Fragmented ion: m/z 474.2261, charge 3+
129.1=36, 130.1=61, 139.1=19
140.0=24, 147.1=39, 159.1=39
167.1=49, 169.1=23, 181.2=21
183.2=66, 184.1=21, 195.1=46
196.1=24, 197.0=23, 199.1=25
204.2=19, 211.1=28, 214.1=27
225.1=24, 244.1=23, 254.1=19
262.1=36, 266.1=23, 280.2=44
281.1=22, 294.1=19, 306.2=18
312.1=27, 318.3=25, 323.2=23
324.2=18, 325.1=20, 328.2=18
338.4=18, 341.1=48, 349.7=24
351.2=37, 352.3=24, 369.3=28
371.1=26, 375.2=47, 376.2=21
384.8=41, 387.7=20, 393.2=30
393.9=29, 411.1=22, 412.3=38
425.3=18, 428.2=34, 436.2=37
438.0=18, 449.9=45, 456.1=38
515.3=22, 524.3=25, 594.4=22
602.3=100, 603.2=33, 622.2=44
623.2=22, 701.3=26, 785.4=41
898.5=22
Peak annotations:
147.1: y1 +K
204.2: y2 +G
341.1: y3 +H
428.2: y4 +S
515.3: y5 +S
602.3: y6 +S
701.3: y7 +V
351.2: y7++
129.1: y1-H2O
323.2: y3-H2O
183.2: b2-H3PO4
280.2: b3-H3PO4
436.2: b5-H3PO4
159.1: imm. W
603.2: y6 isotope
Best candidate: LS(+79.97)PVGWVSSSHGK
Conf.: 0.99
Modifications: phosphorylation on S2
Error: +1.2 ppm
Intensity explained: 31%
Backbone bonds with an ion: 7 of 12
Protein: Cdc42 effector protein 1 (Cdc42ep1, Q91W92)
Taxon: Mus musculus
Measured neutral mass: 1419.656 Da

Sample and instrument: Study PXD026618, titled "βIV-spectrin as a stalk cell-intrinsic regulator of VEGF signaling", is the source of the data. The origin of the sample is Mus musculus. The sample: material: endothelial cells; extract: phosphopeptide enrichment, Fe-NTA. Spectra were acquired on Orbitrap Fusion Lumos. The fragment scans are low resolution (about ±0.5 m/z).